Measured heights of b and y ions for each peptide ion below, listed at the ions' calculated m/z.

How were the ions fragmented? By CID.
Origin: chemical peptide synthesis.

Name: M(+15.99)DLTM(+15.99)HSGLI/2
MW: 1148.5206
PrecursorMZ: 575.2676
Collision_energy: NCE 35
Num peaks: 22
245.186 3 y2+
263.070 7 b2+
302.207 1 y3+
337.171 1 y6++
376.154 13 b3+
381.151 1 b6++
387.694 1 y7++
389.239 1 y4+
424.667 1 b7++
444.236 4 y8++
453.178 7 b8++
509.720 100 b9++
526.298 5 y5+
624.237 2 b5+
673.334 7 y6+
761.296 5 b6+
774.381 27 y7+
848.328 3 b7+
887.466 10 y8+
905.349 13 b8+
1002.492 2 y9+
1018.433 15 b9+

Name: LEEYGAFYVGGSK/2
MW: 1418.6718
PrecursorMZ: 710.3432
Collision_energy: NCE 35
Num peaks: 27
234.145 1 y2+
243.134 28 b2+
291.166 4 y3+
348.188 25 y4+
372.177 24 b3+
379.198 1 y7++
443.227 1 y9++
447.256 23 y5+
524.759 1 y10++
535.240 25 b4+
589.280 11 y11++
592.261 9 b5+
610.320 47 y6+
653.801 5 y12++
663.298 25 b6+
757.388 69 y7+
810.367 24 b7+
828.425 27 y8+
885.446 100 y9+
973.430 14 b8+
1048.510 66 y10+
1072.499 21 b9+
1129.520 6 b10+
1177.552 76 y11+
1186.542 3 b11+
1273.573 3 b12+
1306.595 2 y12+

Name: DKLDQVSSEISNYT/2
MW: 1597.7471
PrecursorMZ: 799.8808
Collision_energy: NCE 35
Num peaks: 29
244.129 1 b2+
283.129 5 y2+
357.213 1 b3+
397.172 1 y3+
437.219 1 b8++
472.240 4 b4+
484.204 8 y4+
501.741 1 b9++
558.283 1 b10++
597.288 6 y5+
600.299 6 b5+
601.799 2 b11++
658.820 2 b12++
699.367 34 b6+
740.352 100 b13++
742.367 3 y13++
786.399 10 b7+
813.362 3 y7+
873.431 7 b8+
900.395 19 y8+
999.463 6 y9+
1002.474 14 b9+
1115.558 40 b10+
1127.521 3 y10+
1202.590 9 b11+
1242.548 2 y11+
1316.633 12 b12+
1355.633 3 y12+
1479.696 1 b13+

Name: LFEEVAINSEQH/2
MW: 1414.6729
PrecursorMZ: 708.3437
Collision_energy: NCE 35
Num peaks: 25
261.160 7 b2+
284.135 2 y2+
364.172 1 y6++
390.202 6 b3+
399.691 1 y7++
413.178 9 y3+
449.225 1 y8++
500.210 31 y4+
519.245 15 b4+
578.267 6 y10++
614.253 100 y5+
618.313 39 b5+
651.802 2 y11++
689.350 42 b6+
727.337 56 y6+
798.374 89 y7+
802.435 59 b7+
897.442 24 y8+
916.477 16 b8+
1003.509 9 b9+
1026.485 14 y9+
1132.552 3 b10+
1155.528 16 y10+
1260.611 4 b11+
1302.596 1 y11+

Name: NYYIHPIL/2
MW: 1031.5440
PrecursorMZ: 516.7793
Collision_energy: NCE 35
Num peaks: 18
240.152 1 y4++
245.186 2 y2+
278.114 33 b2+
342.239 9 y3+
346.164 1 b5++
378.226 1 y6++
394.690 1 b6++
441.177 25 b3+
451.232 25 b7++
459.758 15 y7++
479.298 13 y4+
554.261 5 b4+
592.382 35 y5+
691.320 6 b5+
755.445 100 y6+
788.373 4 b6+
901.457 7 b7+
918.508 2 y7+

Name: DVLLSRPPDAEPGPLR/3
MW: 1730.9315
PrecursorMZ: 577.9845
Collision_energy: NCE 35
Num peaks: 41
175.119 2 y1+
193.132 1 y3++
215.103 16 b2+
270.169 8 y5++
288.203 1 y2+
328.187 22 b3+
334.690 1 y6++
342.706 1 b6++
370.208 1 y7++
385.256 1 y3+
391.232 1 b7++
427.722 1 y8++
439.758 1 b8++
441.271 19 b4+
442.277 6 y4+
476.248 3 y9++
497.272 2 b9++
524.775 11 y10++
528.303 7 b5+
539.330 29 y5+
597.312 8 b11++
602.825 14 y11++
646.341 65 y12++
668.373 2 y6+
674.349 2 b13++
684.404 10 b6+
702.883 67 y13++
739.410 2 y7+
759.425 100 y14++
779.417 3 b15++
781.457 1 b7+
808.960 1 y15++
854.437 1 y8+
878.509 1 b8+
951.489 1 y9+
993.536 1 b9+
1048.542 1 y10+
1064.573 1 b10+
1193.616 2 b11+
1204.643 1 y11+
1290.669 1 b12+

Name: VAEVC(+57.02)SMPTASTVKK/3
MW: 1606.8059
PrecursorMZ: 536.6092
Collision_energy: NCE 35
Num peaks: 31
171.113 10 b2+
238.166 1 y4++
275.208 1 y2+
300.155 8 b3+
317.200 1 y6++
374.276 1 y3+
399.224 4 b4+
416.250 9 y8++
475.324 1 y4+
481.771 2 y9++
525.287 10 y10++
559.254 1 b5+
562.356 1 y5+
605.302 24 y11++
633.393 1 y6+
646.286 4 b6+
654.836 30 y12++
719.357 100 y13++
731.357 1 b14++
734.441 1 y7+
754.876 55 y14++
777.327 2 b7+
831.493 7 y8+
874.380 1 b8+
962.534 1 y9+
975.427 1 b9+
1046.464 1 b10+
1049.566 1 y10+
1209.597 1 y11+
1234.544 1 b12+
1333.613 1 b13+

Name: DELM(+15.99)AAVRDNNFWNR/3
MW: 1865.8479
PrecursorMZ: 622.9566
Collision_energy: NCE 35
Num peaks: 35
175.119 1 y1+
238.124 1 y3++
245.077 20 b2+
289.162 2 y2+
358.161 11 b3+
368.680 1 y5++
425.701 1 y6++
451.724 3 b8++
475.241 24 y3+
483.215 1 y7++
505.196 14 b4+
509.237 4 b9++
561.265 60 y8++
566.259 9 b10++
576.233 7 b5+
610.800 29 y9++
646.318 39 y10++
647.271 14 b6+
681.837 76 y11++
696.814 25 b12++
736.353 6 y5+
746.339 25 b7+
755.354 94 y12++
789.854 4 b13++
811.896 100 y13++
846.875 4 b14++
850.395 2 y6+
876.418 2 y14++
902.440 1 b8+
965.422 3 y7+
1017.467 2 b9+
1131.510 1 b10+
1245.553 1 b11+
1291.629 1 y10+
1392.621 1 b12+

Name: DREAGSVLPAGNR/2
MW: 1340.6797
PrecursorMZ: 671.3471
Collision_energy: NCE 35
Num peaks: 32
272.135 2 b2+
289.162 1 y2+
308.638 1 b6++
314.182 1 y6++
346.183 1 y3+
358.172 1 b7++
401.178 1 b3+
407.233 1 y8++
414.714 1 b8++
417.220 1 y4+
463.241 1 b9++
471.262 1 y10++
472.215 1 b4+
514.273 11 y5+
527.270 1 b11++
529.237 1 b5+
535.783 1 y11++
584.291 1 b12++
613.834 100 y12++
616.269 1 b6+
627.357 5 y6+
715.337 3 b7+
726.426 3 y7+
813.458 2 y8+
828.421 12 b8+
870.479 5 y9+
925.474 1 b9+
941.516 6 y10+
996.511 2 b10+
1053.532 2 b11+
1070.559 6 y11+
1167.575 3 b12+

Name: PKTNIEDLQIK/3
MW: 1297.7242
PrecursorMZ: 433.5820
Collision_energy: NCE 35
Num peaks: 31
147.113 4 y1+
194.631 1 y3++
221.126 1 b4++
226.155 4 b2+
251.173 2 y4++
260.197 11 y2+
277.668 13 b5++
308.687 3 y5++
327.203 2 b3+
342.190 22 b6++
373.208 2 y6++
388.255 9 y3+
399.703 20 b7++
429.750 1 y7++
441.246 6 b4+
456.245 2 b8++
486.772 1 y8++
501.340 21 y4+
520.275 5 b9++
537.295 7 y9++
554.330 11 b5+
576.817 3 b10++
601.343 13 y10++
616.366 100 y5+
683.372 2 b6+
745.409 39 y6+
798.399 2 b7+
858.493 1 y7+
911.483 1 b8+
1039.542 1 b9+
1073.584 1 y9+

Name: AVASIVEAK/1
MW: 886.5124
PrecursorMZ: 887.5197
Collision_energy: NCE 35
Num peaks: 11
329.182 54 b4+
347.193 32 y3+
442.266 51 b5+
446.261 100 y4+
541.334 31 b6+
559.345 27 y5+
646.377 64 y6+
670.377 48 b7+
717.414 79 y7+
741.414 28 b8+
816.483 4 y8+

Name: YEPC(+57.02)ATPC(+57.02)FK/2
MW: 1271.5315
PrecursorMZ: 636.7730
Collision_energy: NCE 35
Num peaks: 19
293.113 4 b2+
294.181 1 y2+
390.166 1 b3+
442.194 1 y7++
454.212 1 y3+
490.720 100 y8++
550.197 1 b4+
551.265 3 y4+
555.241 1 y9++
621.234 1 b5+
652.312 2 y5+
722.281 2 b6+
723.349 2 y6+
819.334 1 b7+
883.380 1 y7+
979.365 1 b8+
980.433 14 y8+
1109.475 1 y9+
1126.433 1 b9+

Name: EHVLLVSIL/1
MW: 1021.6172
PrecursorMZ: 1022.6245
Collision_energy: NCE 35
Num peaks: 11
332.218 1 y3+
366.177 4 b3+
479.261 6 b4+
544.370 1 y5+
592.345 17 b5+
657.455 2 y6+
691.414 71 b6+
756.523 1 y7+
778.446 25 b7+
891.530 100 b8+
893.582 1 y8+